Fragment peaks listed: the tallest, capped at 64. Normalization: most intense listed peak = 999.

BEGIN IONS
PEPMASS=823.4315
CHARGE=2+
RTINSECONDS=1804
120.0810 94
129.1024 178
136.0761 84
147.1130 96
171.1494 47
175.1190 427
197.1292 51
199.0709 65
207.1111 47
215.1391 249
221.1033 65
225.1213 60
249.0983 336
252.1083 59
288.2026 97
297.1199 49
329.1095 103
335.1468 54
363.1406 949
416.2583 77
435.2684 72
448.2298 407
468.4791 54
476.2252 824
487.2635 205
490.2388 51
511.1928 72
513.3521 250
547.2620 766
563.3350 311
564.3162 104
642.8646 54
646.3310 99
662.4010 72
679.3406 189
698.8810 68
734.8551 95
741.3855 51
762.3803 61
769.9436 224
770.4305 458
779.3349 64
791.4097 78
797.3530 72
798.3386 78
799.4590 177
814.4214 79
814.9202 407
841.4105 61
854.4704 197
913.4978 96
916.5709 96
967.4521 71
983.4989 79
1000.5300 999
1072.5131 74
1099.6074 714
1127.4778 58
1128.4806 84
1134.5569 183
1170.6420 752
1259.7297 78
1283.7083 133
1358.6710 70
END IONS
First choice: (-17.03)-QHNLAVSNHVFQLR - 0.99
Modifications: cyclisation to pyroglutamate on the N-terminus | Calculated mass: 1644.8485 Da | Error: -0.0 ppm
Fragment annotation:
ion	m/z
y1	175.12
y2	288.20
y3	416.26
y4	563.34
y5	662.40
y6	799.46
y7	913.50
y8	1000.53
y9	1099.61
y10	1170.64
y11	1283.71
b2	249.10
b3	363.14
b4	476.23
b5	547.26
b6	646.33
b12	1358.67
y8-NH3	983.50
b9-NH3	967.45
a2	221.10
a3	335.15
a4	448.23
precursor-H2O++	814.42
precursor-NH3++	814.92
int. HN	252.11
imm F	120.08

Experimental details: Species: Homo sapiens. Sample conditions: run type: fraction series; strain: Hep3B; material: cells; health: hepatocellular carcinoma; method: Q Exactive, data-dependent LC-MS/MS; fraction: fraction 14. Note that fragmentation was by HCD.